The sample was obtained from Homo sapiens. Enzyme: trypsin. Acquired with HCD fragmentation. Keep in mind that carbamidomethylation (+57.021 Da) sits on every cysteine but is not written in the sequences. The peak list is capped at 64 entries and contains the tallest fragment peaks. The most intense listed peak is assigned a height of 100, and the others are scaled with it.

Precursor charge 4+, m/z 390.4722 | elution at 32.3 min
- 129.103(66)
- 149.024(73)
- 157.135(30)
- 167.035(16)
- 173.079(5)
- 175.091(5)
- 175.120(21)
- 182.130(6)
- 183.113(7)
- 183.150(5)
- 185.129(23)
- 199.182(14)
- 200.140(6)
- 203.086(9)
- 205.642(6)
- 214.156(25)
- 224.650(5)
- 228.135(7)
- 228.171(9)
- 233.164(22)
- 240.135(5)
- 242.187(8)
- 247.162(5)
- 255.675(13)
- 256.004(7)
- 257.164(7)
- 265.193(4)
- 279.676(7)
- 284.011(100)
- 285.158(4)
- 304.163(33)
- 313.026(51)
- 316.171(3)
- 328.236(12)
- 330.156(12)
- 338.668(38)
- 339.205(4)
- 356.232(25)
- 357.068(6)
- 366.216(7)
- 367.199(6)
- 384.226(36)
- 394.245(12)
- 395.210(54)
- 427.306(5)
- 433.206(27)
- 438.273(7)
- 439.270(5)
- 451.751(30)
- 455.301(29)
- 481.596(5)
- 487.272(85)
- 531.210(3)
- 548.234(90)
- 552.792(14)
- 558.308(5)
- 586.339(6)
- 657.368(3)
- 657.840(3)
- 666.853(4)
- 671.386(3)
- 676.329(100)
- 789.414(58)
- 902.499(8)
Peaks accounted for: 175.120 -> y_1 +R, 304.163 -> y_2 +E, 433.206 -> y_3 +E, 548.234 -> y_4 +D, 676.329 -> y_5 +K, 338.668 -> y_5++, 789.414 -> y_6 +L, 395.210 -> y_6++, 902.499 -> y_7 +L, 451.751 -> y_7++, 487.272 -> y_8++ +A, 552.792 -> y_9++ +M, 228.171 -> b_2 +VK, 356.232 -> b_3 +Q, 455.301 -> b_4 +V, 586.339 -> b_5 +M, 531.210 -> y_4-NH3, 330.156 -> y_5-NH3++, 657.840 -> y_11-NH3++, 339.205 -> b_3-NH3, 438.273 -> b_4-NH3, 285.158 -> b_5-NH3++, 328.236 -> a_3, 427.306 -> a_4, 157.135 -> internal AL-CO, 175.091 -> internal MA-CO, 185.129 -> internal AL, 200.140 -> internal QV-CO, 203.086 -> internal MA, 228.135 -> internal QV, 242.187 -> internal LK, 257.164 -> internal KQ, 316.171 -> internal MAL
Assignment: VKQVMALLKDEER
Reliability: secure, 99%
PTMs: none; Error: +3.1 ppm; Matched intensity: 59%; Bonds covered: 11 of 12; Source protein: Epsin-3 (EPN3, Q9H201); Residues: 127-139; Residues the ladder does not order: V1-K2